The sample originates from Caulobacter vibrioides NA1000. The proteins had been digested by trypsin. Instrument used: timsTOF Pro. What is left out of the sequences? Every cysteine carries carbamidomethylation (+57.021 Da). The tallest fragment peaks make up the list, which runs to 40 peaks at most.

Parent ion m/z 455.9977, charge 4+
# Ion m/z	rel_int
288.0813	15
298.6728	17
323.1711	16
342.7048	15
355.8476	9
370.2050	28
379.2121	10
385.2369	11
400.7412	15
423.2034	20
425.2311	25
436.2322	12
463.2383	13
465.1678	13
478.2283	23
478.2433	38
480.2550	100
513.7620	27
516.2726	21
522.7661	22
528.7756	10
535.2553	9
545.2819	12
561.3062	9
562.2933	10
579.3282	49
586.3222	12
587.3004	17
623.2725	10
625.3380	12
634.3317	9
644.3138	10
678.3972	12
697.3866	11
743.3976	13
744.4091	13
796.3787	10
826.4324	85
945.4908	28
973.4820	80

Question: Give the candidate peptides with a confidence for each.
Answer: HLHQAGVTEAVVVTGFR
Estimated probability: 0.99

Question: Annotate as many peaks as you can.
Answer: 379.2121: y3, 480.2550: y4, 579.3282: y5, 678.3972: y6, 516.2726: b4, 587.3004: b5, 644.3138: b6, 743.3976: b7, 973.4820: b9, 522.7661: b10^2, 463.2383: y4-NH3, 561.3062: y5-H2O, 562.2933: y5-NH3, 370.2050: b3-H2O, 826.4324: b8-H2O, 478.2433: b9-H2O^2, 513.7620: b10-H2O^2, 945.4908: a9

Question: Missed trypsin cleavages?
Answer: Count: 0.

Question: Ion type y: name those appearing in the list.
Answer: y3, y4, y5 and y6.